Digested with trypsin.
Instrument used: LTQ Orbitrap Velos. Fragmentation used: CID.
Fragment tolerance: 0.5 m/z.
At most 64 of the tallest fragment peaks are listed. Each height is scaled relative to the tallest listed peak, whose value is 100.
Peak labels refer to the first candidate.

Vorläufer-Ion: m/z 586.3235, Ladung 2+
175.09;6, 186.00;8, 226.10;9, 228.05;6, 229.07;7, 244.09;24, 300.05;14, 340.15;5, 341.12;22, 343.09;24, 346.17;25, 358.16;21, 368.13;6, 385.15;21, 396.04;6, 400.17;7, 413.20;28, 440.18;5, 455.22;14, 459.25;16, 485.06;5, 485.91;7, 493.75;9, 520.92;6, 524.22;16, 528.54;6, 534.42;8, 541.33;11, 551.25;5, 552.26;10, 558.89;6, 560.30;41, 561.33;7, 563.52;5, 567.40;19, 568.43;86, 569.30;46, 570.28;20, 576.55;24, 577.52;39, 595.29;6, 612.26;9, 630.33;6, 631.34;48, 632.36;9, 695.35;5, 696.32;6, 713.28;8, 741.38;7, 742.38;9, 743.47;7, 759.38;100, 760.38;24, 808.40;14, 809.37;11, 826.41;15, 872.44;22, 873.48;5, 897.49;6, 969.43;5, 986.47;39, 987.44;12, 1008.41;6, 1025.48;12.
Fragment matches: 346.17 is y3 +AQK, 459.25 is y4 +I, 560.30 is y5 +T, 631.34 is y6 +A, 759.38 is y7 +Q, 872.44 is y8 +I, 986.47 is y9 +N, 493.75 is y9++, 186.00 is b2 +GQ, 300.05 is b3 +N, 413.20 is b4 +I, 541.33 is b5 +Q, 612.26 is b6 +A, 713.28 is b7 +T, 826.41 is b8 +I, 897.49 is b9 +A, 1025.48 is b10 +Q, 741.38 is y7-H2O, 742.38 is y7-NH3, 969.43 is y9-NH3, 396.04 is b4-NH3, 524.22 is b5-NH3, 595.29 is b6-NH3, 695.35 is b7-H2O, 696.32 is b7-NH3, 808.40 is b8-H2O, 1008.41 is b10-NH3, 385.15 is a4, 577.52 is precursor-H2O++, 561.33 is y5 M+1, 632.36 is y6 M+1, 760.38 is y7 M+1, 873.48 is y8 M+1, 987.44 is y9 M+1
Likeliest peptide: GQNIQATIAQK [70%]; or GQNIQATLAQK [30%]
These differ only by I and L, which have the same mass.
Neutral mass: 1170.632 Da